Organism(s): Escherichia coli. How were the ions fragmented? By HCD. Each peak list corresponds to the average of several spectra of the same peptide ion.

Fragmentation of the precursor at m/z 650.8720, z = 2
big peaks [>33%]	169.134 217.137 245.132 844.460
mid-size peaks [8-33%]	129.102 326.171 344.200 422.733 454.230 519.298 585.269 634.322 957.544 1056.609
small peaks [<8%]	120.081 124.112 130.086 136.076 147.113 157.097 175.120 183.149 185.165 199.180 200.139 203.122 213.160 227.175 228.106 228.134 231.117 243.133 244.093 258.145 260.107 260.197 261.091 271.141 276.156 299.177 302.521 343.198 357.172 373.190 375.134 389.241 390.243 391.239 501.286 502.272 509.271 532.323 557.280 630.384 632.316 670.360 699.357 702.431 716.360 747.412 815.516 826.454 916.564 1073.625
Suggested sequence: LMVLPLDQMLK - 0.99
PTMs: none
Elemental formula: C59H105N13O15S2
Monoisotopic mass: 1299.7295 Da
Matched intensity: 73%
From protein: Modulator of FtsH protease HflK (hflK, P0ABC7)
Position in protein: 350-360
Protein's organism: Escherichia coli
Order not shown by the fragments: L1-M2
Ion assignments: 147.11 = y1+ +K | 260.20 = y2+ +L | 391.24 = y3+ +M | 519.30 = y4+ +Q | 634.32 = y5+ +D | 747.41 = y6+ +L | 844.46 = y7+ +P | 422.73 = y7++ | 957.54 = y8+ +L | 1056.61 = y9+ +V | 245.13 = b2+ +LM | 344.20 = b3+ +V | 129.10 = y1-H2O+ | 130.09 = y1-NH3+ | 501.29 = y4-H2O+ | 502.27 = y4-NH3+ | 826.45 = y7-H2O+ | 217.14 = a2+ | 185.17 = int(VL-CO) | 203.12 = int(MV-CO) | 213.16 = int(VL) | 231.12 = int(MV) | 244.09 = int(DQ) | 260.11 = int(QM) | 326.17 = int(PLD) | 357.17 = int(LDQ) | 373.19 = int(QML) | 375.13 = int(DQM) | 454.23 = int(PLDQ) | 585.27 = int(PLDQM)